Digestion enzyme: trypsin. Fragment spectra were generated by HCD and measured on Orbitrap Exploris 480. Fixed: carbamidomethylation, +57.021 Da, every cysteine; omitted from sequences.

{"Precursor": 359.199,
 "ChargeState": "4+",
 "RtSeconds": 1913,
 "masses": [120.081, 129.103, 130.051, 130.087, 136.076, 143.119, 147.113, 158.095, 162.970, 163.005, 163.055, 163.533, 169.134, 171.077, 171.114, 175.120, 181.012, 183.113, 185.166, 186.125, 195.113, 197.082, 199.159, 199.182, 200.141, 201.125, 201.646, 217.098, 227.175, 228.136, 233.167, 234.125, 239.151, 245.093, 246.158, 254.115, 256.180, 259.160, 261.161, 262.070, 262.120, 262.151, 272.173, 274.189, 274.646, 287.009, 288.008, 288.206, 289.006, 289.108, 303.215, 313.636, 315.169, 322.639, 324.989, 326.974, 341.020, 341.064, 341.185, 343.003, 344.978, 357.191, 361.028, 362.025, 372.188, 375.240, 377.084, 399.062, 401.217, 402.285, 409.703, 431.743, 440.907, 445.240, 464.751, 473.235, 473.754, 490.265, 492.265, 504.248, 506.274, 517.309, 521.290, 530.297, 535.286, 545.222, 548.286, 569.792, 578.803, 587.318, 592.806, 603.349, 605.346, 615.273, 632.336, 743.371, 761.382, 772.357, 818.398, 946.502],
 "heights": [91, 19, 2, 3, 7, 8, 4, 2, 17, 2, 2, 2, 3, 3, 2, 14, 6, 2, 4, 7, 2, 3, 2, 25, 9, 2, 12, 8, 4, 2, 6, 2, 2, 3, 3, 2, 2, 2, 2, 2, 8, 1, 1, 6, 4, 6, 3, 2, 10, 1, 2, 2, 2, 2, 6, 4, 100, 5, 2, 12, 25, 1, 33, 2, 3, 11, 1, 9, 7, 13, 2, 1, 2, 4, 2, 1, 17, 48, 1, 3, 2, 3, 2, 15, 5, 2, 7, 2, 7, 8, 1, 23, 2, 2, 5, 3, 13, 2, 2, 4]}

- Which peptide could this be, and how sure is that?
  LFNLGKEDDVRK
Match probability: 99%

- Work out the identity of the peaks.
  imm(F) 120.081; y1-H2O 129.103; y1-NH3 130.087; y1 147.113; y3++ 201.646; a2 233.167; y4++ 259.160; b2 261.161; y2 303.215; int GKE 315.169; b3-H2O 357.191; y6-H2O++ 372.188; y3 402.285; y11+++ 440.907; y7++ 445.240; y8-H2O++ 464.751; y8++ 473.754; y4 517.309; y9-H2O++ 521.290; y9++ 530.297; y10-NH3++ 578.803; y10++ 587.318; y5 632.336; y6-H2O 743.371; y6 761.382; y8 946.502

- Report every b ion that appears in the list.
  b2.

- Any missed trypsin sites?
  2, after K6 and R11.